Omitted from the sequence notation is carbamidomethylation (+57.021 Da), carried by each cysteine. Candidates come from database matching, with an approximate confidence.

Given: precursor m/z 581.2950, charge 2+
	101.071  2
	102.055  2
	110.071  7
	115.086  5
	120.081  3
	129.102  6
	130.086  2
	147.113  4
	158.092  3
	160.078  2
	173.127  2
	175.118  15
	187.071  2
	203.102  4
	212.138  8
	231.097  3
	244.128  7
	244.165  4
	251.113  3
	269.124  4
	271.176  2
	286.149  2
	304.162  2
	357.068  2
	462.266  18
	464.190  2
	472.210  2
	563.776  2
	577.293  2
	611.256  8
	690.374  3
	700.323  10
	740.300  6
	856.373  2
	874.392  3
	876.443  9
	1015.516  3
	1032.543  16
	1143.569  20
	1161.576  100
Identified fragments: y1+ +R = 175.118; y4+ +SSL = 462.266; y5+ +D = 577.293; y6+ +L = 690.374; y8+ +GE = 876.443; y9+ +R = 1032.543; b2+ +ER = 286.149; b4+ +GE = 472.210; b6+ +LD = 700.323; b8+ +SS = 874.392; y1-NH3+ = 158.092; y2-NH3+ = 271.176; y9-NH3+ = 1015.516; b2-NH3+ = 269.124; b8-H2O+ = 856.373; a1+ = 102.055; precursor+ = 1161.576
Hits:
1. ERGELDSSLR (confidence 99%)
PTMs: none | Theoretical neutral mass: 1160.5786 Da | Share of listed intensity explained: 65% | Cleavages seen: 7 of 9 | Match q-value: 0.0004 | Stretches of unproven order: G3-E4

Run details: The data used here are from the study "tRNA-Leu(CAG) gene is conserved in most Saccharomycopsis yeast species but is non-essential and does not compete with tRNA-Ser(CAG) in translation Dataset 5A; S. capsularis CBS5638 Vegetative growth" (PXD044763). The biological material was derived from Saccharomycopsis capsularis. Recorded for this sample: strain: CBS5638; material: cells; time: 3 days (vegetative growth); medium: YPD agar. Proteolytic enzyme: trypsin. The experiment used Q Exactive as its mass spectrometer. Peaks come from MaxQuant's processed lists, in which most multiply charged fragments are given as 1+.